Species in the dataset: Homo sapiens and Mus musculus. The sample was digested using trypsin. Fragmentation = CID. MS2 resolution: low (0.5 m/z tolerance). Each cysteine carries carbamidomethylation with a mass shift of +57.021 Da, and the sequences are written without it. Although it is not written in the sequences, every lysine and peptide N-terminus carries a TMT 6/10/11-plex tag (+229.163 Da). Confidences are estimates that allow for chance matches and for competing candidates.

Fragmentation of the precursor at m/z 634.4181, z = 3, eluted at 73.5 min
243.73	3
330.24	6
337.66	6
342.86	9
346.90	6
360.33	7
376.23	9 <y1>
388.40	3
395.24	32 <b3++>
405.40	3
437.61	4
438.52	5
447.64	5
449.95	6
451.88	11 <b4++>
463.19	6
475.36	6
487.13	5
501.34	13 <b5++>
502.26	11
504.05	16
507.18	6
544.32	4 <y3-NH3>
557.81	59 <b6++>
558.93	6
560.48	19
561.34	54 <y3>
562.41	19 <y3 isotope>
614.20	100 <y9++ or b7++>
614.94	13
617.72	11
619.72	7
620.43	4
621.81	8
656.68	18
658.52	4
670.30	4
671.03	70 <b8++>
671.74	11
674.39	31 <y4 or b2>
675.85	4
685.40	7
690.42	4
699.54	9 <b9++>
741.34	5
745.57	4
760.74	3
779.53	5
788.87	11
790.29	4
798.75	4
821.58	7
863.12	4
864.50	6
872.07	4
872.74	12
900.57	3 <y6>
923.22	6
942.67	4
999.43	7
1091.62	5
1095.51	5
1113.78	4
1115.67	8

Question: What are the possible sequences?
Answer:
- KSDIVLLLGQK 0.99